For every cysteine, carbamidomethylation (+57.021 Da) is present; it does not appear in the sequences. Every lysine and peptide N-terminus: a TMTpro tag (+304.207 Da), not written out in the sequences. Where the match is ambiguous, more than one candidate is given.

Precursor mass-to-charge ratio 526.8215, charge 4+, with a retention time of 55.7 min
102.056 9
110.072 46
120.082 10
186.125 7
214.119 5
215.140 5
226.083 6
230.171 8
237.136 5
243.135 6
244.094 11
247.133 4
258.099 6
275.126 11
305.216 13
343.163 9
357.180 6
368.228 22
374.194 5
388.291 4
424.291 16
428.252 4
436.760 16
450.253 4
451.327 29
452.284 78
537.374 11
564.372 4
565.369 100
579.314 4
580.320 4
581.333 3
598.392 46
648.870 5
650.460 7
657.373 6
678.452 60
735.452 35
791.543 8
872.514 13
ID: FLLLENVVHHFK, 99%
Chemical formula: C89[13C]14H160N20[15N]4O22 | Mass error: +3.7 ppm | Intensity explained: 94% | Backbone bonds with an ion: 8 of 11 | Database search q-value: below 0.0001 | Protein match: Inositol hexakisphosphate kinase 1 (Ip6k1, Q6PD10) | Order not fixed by the main ion series: E5-V8
Annotated peaks: b2 565.369, b1 452.284, b3 678.452, y2 598.392, imm. H 110.072, y3 735.452, y1 451.327, y3^2 368.228, y4^2 436.760, a1 424.291, y4 872.514, tag ion 305.216, int. EN 244.094, a2 537.374, int. HH 275.126, imm. F 120.082, imm. E 102.056, int. ENV 343.163, b4 791.543, int. NV-CO 186.125, a3 650.460, int. LEN 357.180, y8^2 657.373, int. EN-H2O 226.083, int. LE 243.135, int. NV 214.119, int. VHH 374.194, y8-NH3^2 648.870, int. VH 237.136, int. LE-CO 215.140, int. HH-CO 247.133, y4-NH3^2 428.252

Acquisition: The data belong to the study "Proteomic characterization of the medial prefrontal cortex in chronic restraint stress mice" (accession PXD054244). The sample under study is from Mus musculus. Sample conditions: material: medial prefrontal cortex. Proteins were digested with trypsin. Spectrometer: Orbitrap Fusion Lumos.